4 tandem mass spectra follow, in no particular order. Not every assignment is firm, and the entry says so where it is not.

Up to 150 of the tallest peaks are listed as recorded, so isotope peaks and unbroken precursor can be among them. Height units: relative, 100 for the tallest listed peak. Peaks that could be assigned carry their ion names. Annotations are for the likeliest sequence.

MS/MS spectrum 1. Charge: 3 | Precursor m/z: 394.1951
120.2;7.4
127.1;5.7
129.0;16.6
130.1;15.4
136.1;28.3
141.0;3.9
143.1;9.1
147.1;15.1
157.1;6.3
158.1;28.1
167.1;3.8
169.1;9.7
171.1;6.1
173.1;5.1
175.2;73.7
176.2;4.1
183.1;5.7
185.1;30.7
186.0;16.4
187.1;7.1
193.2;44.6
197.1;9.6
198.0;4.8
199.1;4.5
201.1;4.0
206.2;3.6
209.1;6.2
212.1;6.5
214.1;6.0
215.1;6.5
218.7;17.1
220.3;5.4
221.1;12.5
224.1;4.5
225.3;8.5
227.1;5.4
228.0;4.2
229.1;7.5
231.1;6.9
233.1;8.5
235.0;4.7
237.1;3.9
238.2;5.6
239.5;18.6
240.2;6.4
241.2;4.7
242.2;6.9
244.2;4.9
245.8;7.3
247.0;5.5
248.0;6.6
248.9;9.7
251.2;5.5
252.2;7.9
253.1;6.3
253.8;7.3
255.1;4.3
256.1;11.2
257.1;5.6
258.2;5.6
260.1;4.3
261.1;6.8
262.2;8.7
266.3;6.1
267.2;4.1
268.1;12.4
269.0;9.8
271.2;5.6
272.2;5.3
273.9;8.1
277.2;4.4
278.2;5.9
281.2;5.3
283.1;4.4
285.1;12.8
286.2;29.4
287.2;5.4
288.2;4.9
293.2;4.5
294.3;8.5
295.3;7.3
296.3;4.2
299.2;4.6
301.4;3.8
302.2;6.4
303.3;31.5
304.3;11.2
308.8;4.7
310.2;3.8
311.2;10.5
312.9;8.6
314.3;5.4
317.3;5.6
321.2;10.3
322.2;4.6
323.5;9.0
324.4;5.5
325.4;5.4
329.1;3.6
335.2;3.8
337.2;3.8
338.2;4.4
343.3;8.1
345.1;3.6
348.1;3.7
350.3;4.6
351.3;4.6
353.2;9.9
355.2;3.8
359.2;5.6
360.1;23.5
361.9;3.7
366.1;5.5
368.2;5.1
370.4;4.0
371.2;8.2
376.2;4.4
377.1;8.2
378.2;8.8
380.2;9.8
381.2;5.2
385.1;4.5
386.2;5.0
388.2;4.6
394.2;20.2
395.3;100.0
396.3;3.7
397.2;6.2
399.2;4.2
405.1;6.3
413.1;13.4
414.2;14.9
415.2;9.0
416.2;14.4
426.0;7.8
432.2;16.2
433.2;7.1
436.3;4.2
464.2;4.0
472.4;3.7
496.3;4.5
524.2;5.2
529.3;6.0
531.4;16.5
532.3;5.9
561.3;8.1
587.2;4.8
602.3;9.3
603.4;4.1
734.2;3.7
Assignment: no confident match

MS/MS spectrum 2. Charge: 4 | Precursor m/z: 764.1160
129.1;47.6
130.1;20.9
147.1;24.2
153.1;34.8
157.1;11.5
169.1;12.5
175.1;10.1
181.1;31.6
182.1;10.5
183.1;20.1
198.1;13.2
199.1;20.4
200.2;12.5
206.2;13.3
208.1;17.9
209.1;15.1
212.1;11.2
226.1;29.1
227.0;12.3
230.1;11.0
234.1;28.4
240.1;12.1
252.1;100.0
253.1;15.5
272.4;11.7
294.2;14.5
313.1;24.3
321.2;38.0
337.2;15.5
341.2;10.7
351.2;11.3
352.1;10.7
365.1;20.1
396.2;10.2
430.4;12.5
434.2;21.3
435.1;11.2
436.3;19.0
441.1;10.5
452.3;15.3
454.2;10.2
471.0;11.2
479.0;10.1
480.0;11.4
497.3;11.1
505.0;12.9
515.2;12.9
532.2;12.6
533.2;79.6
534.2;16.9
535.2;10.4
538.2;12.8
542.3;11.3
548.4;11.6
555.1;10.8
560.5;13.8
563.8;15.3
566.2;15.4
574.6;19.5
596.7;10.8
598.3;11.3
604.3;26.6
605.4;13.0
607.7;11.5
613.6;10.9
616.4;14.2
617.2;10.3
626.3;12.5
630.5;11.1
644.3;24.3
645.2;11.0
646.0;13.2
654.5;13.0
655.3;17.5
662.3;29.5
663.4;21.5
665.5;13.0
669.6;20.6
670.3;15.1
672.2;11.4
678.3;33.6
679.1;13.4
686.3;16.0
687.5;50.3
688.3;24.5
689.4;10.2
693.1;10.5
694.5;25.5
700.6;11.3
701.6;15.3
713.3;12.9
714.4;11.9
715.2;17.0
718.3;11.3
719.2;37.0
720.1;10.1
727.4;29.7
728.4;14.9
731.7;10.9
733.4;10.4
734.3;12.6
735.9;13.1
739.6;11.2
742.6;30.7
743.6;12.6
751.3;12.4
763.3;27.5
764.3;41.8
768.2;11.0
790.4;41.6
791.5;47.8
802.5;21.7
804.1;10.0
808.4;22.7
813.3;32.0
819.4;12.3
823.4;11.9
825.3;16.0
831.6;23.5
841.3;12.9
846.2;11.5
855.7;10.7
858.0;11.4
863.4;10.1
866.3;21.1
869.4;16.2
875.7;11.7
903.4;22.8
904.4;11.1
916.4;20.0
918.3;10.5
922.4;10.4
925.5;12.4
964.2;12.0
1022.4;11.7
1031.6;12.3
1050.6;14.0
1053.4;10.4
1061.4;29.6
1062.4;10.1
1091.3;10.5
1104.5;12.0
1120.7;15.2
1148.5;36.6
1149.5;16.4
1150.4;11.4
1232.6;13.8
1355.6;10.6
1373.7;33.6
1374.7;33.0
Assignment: unidentified

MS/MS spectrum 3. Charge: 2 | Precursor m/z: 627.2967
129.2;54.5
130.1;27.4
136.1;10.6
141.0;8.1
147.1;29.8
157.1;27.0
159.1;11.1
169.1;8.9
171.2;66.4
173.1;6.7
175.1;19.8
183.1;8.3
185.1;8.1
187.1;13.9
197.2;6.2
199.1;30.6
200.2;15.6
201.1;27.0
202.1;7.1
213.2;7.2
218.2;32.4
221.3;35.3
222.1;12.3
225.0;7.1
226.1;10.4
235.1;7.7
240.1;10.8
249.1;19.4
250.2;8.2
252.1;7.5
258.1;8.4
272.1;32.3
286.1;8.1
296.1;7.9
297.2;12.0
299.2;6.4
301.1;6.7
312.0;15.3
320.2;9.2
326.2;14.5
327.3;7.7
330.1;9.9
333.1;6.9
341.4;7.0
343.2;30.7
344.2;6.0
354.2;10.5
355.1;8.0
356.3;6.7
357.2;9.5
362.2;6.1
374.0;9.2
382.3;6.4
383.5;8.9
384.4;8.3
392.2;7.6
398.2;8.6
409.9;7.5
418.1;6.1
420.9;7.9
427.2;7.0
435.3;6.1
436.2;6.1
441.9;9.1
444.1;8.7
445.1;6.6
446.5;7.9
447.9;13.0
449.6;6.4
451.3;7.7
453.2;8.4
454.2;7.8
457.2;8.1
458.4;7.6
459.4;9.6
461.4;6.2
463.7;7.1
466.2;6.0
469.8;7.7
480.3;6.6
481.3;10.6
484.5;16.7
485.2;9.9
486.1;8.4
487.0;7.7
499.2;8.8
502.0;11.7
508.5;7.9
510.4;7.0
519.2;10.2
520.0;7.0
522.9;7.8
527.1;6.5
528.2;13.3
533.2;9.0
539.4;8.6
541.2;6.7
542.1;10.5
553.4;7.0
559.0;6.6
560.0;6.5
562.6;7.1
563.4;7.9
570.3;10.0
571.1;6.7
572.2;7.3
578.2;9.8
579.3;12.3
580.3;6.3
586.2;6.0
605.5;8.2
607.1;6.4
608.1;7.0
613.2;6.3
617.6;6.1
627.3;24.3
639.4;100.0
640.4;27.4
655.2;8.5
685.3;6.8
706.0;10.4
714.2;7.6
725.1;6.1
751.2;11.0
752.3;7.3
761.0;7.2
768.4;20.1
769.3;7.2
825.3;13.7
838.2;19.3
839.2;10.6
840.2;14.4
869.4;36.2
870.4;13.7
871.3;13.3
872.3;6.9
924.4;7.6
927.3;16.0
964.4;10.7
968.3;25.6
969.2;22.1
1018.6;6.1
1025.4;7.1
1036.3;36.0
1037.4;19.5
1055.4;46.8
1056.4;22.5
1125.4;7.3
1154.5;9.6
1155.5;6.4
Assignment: unassigned

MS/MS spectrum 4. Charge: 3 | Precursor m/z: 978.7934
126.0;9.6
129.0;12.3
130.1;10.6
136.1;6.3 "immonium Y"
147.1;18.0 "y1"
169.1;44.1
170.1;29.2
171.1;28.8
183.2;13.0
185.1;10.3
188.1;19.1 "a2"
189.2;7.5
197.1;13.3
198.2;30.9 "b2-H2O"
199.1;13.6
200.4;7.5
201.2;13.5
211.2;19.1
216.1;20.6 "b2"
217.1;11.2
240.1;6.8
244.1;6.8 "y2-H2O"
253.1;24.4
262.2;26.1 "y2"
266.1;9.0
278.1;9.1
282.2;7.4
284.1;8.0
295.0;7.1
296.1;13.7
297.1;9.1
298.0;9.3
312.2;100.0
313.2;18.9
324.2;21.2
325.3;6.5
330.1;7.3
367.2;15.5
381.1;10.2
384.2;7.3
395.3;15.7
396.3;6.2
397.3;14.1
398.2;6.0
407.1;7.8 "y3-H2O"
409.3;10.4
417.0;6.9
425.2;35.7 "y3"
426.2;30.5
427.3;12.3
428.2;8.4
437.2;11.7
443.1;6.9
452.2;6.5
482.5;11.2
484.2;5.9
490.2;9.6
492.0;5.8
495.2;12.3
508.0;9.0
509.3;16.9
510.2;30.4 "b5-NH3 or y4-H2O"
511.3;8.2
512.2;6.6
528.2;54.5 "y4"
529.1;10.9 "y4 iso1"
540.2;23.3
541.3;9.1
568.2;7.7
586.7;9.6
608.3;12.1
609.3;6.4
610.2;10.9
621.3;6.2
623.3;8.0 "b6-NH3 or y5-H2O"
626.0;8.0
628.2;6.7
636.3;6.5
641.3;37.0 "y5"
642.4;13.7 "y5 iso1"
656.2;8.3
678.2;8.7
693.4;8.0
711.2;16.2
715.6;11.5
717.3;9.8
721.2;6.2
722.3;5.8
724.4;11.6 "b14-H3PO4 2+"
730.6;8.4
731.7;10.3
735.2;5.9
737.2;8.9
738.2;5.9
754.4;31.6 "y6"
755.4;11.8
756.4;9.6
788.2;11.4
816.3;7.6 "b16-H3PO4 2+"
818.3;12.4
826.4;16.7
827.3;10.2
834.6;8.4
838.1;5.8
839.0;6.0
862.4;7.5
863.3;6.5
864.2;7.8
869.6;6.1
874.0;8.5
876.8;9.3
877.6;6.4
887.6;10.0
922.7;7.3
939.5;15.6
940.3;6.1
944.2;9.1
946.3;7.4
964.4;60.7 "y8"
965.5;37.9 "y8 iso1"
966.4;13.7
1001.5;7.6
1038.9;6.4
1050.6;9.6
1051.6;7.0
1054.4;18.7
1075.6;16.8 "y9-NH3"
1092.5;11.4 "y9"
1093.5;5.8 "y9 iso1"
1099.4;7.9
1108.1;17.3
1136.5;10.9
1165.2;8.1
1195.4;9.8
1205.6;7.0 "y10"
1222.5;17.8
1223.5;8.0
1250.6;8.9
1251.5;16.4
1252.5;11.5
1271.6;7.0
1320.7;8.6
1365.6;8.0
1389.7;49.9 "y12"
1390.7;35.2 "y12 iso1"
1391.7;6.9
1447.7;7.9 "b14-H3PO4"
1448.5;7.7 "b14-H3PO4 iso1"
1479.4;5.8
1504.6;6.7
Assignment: QSPVDIDT(ph)GTAQHDPSLQPLLICYDK (confidence 45%); or QSPVDIDTGT(ph)AQHDPSLQPLLICYDK (confidence 35%); or QS(ph)PVDIDTGTAQHDPSLQPLLICYDK (confidence 15%)

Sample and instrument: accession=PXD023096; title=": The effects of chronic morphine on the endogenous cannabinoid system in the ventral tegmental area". Organism: Rattus norvegicus. Instrument | Orbitrap Fusion Lumos. MS2 resolution: low (0.5 m/z tolerance).